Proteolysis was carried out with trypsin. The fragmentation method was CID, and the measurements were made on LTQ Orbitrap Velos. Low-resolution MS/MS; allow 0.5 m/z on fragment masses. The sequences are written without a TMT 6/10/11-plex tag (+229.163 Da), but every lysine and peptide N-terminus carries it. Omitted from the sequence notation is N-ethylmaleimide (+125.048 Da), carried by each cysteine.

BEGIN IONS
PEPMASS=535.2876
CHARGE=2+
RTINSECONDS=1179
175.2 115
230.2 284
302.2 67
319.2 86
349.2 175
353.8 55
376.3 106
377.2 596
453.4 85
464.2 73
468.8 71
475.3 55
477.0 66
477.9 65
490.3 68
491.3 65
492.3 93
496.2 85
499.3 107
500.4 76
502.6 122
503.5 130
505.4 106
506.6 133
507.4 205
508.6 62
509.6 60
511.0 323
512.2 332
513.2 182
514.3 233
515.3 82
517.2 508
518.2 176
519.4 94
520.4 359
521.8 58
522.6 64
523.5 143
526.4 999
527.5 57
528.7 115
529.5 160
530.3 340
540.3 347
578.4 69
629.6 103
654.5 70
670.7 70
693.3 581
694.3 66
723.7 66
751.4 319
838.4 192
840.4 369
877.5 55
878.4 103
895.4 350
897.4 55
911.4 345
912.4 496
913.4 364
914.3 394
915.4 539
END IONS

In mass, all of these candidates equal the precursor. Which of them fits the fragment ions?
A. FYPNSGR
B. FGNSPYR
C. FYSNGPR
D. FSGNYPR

A. Matched ions (b and y): 9 for A, 5 for B, 6 for C and 5 for D.

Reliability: very strong, 98%
Marked peaks:
* 175.2 = y1
* 302.2 = y3-NH3
* 319.2 = y3
* 349.2 = a1
* 377.2 = b1
* 512.2 = a2
* 526.4 = prec-H2O^2
* 530.3 = y5
* 540.3 = b2
* 693.3 = y6
* 694.3 = y6 13C
* 751.4 = b4
* 838.4 = b5
* 877.5 = b6-H2O
* 878.4 = b6-NH3
* 895.4 = b6